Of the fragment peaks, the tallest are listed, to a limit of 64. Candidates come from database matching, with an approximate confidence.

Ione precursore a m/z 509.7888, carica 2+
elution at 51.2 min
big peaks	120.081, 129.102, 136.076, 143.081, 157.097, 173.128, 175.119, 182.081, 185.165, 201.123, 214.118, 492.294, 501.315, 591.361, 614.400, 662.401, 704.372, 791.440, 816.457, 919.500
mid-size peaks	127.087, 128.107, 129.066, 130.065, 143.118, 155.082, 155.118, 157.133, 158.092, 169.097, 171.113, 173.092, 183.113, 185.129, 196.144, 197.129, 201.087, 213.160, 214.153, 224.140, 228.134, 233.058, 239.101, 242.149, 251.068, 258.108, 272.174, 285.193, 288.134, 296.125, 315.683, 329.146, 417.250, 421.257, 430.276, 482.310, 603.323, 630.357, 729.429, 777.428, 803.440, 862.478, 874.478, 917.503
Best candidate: VGAEAVAFVR
Probability: 0.99
Modified residues: none
Formula: C46H75N13O13
Mass error: +2.3 ppm
Bonds covered: 8 of 9
Protein match: Peptidase M60 domain-containing protein (PTSG_08326, F2UJD4)
Organism: Salpingoeca rosetta
Residues the ladder does not order: F8-V9
Matched peaks: 120.081 [Imm-F], 129.102 [a2], 157.097 [b2], 158.092 [y1-NH3], 175.119 [y1], 228.134 [b3], 242.149 [int. AVA], 258.108 [int. GAE], 329.146 [int. GAEA], 417.250 [int. VAFV], 421.257 [y3], 492.294 [y4], 591.361 [y5], 662.401 [y6], 791.440 [y7], 862.478 [y8], 919.500 [y9]

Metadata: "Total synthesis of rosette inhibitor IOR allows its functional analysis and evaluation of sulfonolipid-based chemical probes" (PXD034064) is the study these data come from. The digest was prepared with trypsin.